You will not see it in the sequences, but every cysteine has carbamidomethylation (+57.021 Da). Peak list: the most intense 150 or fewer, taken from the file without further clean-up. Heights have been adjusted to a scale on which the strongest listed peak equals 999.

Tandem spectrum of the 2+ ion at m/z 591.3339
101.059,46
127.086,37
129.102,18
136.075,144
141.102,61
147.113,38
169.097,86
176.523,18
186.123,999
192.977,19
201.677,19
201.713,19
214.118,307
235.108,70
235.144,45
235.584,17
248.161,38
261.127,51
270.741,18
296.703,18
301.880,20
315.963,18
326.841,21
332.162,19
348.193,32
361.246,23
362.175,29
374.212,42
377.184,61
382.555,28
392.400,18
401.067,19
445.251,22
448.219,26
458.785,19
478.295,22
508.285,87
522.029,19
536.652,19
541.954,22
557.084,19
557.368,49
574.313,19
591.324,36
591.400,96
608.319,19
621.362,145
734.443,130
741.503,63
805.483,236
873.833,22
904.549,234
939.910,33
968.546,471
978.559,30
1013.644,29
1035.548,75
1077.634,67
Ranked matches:
1. NVYAIIM(ox)LTK (confidence 99%)
Mods: oxidation on M7
Elemental formula: C54H92N12O15S
Precursor mass error: +0.6 ppm
Matched intensity: 75%
Backbone bonds with an ion: 8 of 9
Precursor neutral mass: 1180.653 Da
Order not shown by the fragments: N1-V2
Peak identities:
y1 +K 147.113
y2 +T 248.161
y3 +L 361.246
y4 +M(ox) 508.285
y5 +I 621.362
y6 +I 734.443
y7 +A 805.483
y8 +Y 968.546
b2 +NV 214.118
b3 +Y 377.184
b4 +A 448.219
b9 1035.548
y1-18 129.102
y5-64 557.368
y8-64 904.549
a2 186.123
internal-YA 235.108
internal-IM(ox) 261.127
internal-YAI 348.193
internal-M(ox)LT 362.175
internal-IIM(ox) 374.212
imm Y 136.075

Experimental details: The biological source of the sample is Homo sapiens. Proteolytic enzyme: trypsin. Which fragmentation method? HCD.